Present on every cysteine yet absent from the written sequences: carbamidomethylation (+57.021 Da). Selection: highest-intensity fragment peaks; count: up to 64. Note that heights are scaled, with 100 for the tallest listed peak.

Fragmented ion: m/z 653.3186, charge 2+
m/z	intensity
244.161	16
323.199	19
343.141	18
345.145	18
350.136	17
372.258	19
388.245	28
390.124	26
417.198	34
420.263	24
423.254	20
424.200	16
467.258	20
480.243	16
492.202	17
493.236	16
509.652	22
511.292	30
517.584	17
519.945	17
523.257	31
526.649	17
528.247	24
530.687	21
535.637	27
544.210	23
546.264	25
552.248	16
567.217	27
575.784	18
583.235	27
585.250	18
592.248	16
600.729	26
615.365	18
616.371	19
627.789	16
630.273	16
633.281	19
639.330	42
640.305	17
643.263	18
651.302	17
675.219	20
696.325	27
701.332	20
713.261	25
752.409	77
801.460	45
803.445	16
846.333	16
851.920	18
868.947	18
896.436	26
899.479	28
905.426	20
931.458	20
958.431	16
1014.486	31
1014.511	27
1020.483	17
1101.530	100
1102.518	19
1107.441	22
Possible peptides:
1. GFSDFLESYIK | secure, 99%
Theoretical neutral mass: 1304.6289 Da | Precursor error: -4.8 ppm | Explained intensity: 19% | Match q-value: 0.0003 | Observed mass: 1304.623 Da
Assignments: y3 = 423.254; y5 = 639.330; y6 = 752.409; y7 = 899.479; y8 = 1014.511; y9 = 1101.530

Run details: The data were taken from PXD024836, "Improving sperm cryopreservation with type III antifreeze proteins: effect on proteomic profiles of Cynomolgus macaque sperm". Sample details: organism: Macaca fascicularis; material: sperm. Digestion protease: trypsin. The data come from timsTOF Pro.